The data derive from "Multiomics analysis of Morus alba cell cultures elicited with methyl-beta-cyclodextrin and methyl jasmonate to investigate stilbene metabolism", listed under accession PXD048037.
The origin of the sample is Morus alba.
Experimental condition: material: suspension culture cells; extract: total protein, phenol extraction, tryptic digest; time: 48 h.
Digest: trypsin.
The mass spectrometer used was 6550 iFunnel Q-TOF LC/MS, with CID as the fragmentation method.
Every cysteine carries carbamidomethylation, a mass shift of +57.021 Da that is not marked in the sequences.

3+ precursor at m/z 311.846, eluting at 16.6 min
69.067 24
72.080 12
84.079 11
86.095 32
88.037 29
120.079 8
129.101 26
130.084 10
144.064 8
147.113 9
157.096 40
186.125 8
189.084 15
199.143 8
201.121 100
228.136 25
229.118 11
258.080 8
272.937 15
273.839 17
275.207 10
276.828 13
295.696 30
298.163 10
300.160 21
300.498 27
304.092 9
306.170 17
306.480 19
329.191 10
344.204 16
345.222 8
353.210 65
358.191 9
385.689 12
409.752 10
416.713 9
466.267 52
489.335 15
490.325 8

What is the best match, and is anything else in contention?
DIDTITKK (secure, 99%)

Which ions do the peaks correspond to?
[(201.121, "a2"), (353.210, "y6++"), (86.095, "imm. L/I"), (295.696, "y5++"), (129.101, "y1-H2O"), (306.170, "p-NH3+++"), (344.204, "y6-H2O++"), (489.335, "y4"), (84.079, "imm. K-NH3"), (229.118, "b2"), (275.207, "y2"), (130.084, "y1-NH3"), (409.752, "y7++"), (147.113, "y1")]

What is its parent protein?
ATP synthase subunit O (L484_012522, W9QMG5, Morus notabilis), residues 187 to 194.